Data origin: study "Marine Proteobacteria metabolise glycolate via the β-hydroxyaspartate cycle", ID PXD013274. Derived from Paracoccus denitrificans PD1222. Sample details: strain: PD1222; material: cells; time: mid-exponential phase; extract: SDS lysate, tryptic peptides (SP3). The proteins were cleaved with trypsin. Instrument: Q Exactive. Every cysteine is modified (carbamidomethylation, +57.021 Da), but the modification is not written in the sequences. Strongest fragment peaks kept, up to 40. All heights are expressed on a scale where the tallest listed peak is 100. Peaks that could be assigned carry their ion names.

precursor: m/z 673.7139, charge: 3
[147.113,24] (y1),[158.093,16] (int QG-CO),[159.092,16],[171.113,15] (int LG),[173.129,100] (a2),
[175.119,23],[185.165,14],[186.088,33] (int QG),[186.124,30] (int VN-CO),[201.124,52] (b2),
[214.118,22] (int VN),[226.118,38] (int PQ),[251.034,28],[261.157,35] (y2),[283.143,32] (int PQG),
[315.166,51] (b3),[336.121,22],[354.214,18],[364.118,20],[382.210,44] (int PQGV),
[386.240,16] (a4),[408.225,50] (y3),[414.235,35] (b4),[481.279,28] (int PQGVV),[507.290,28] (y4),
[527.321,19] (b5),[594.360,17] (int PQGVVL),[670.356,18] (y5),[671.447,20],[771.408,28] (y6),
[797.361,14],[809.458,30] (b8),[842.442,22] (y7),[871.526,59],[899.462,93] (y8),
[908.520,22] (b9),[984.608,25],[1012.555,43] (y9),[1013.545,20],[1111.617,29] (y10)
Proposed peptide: TVNVLPQGVVLGATYVFNK
Match probability: 99%
Formula: C94H151N23O26
Precursor mass error: -0.1 ppm
Explained intensity: 78%
Source protein: TRAP dicarboxylate transporter-DctP subunit (Pden_3540, A1B7W6)
Order not fixed by the main ion series: T1-V2, P6-G8